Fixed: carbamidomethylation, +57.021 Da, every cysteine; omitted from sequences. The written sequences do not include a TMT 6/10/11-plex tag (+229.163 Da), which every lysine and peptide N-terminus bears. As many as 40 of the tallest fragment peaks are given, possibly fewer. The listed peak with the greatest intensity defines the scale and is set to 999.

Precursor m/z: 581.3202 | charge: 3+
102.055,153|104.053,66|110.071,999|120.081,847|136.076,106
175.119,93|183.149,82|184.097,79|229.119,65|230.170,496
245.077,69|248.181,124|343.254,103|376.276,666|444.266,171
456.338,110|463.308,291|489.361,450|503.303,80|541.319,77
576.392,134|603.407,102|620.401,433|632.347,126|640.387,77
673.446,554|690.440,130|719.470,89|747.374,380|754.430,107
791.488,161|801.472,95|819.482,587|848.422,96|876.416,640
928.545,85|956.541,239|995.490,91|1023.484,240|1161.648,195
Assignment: TTAEN(deam)EFVMLK
Probability correct: 99%
Calculated monoisotopic mass: 1740.9374 Da
Precursor error: +0.8 ppm
Bond coverage: 8 of 10
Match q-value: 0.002
Protein match: Keratin, type II cytoskeletal 5 (KRT5, P13647)
Residues: 266-276
Species: Homo sapiens
Order taken from the database: T1-A3
Ions assigned: 102.06 E immonium, 104.05 M immonium, 120.08 F immonium, 230.17 tag ion, 245.08 internal EN(deam), 376.28 y1, 489.36 y2, 503.30 b3, 620.40 y3, 632.35 b4, 719.47 y4, 747.37 b5, 848.42 a6, 876.42 b6, 995.49 a7, 1023.48 b7

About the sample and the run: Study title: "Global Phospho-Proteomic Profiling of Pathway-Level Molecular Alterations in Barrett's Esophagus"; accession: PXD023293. Species: Homo sapiens. Sample conditions: material: esophageal biopsy; multiplexed: Barrett's esophagus, paired adjacent normal and non-Barrett's control biopsies. Digestion protease: trypsin. Instrument used: Q Exactive HF-X. Fragments with a clear isotope pattern were recalculated as singly charged ions.